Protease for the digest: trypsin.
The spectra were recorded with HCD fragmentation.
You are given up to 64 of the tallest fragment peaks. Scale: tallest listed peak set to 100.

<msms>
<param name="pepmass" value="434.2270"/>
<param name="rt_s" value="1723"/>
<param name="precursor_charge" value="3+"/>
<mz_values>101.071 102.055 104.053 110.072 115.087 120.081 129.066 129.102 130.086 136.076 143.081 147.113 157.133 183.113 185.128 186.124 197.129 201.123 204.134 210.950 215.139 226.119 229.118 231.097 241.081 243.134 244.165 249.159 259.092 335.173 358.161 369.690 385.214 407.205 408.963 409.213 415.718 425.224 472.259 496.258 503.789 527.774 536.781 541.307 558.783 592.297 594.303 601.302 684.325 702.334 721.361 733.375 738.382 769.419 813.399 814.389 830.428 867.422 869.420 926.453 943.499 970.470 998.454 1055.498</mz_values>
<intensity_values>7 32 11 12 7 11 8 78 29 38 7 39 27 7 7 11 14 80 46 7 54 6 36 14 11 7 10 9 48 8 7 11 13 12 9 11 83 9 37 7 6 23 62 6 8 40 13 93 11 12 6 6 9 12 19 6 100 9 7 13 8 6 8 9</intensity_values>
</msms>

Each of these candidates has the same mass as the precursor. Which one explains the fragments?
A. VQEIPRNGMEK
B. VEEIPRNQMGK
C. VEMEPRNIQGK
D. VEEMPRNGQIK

Choose B, VEEIPRNQMGK. Matched b and y ions per candidate: 2 for A, 11 for B, 5 for C and 7 for D.

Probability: 99%
Fragment matches: 147.11 = y1 +K, 204.13 = y2 +G, 335.17 = y3 +M, 733.38 = y6 +RNQ, 830.43 = y7 +P, 415.72 = y7++, 472.26 = y8++ +I, 536.78 = y9++ +E, 601.30 = y10++ +E, 229.12 = b2 +VE, 358.16 = b3 +E, 129.10 = y1-H2O, 130.09 = y1-NH3, 186.12 = y2-H2O, 813.40 = y7-NH3, 407.21 = y7-NH3++, 527.77 = y9-H2O++, 592.30 = y10-H2O++, 201.12 = a2, 215.14 = int EI-CO, 231.10 = int EE-CO, 241.08 = int EE-H2O, 243.13 = int EI, 259.09 = int EE, 496.26 = int PRNQ, 684.33 = int PRNQMG, 101.07 = imm Q, 102.06 = imm E, 104.05 = imm M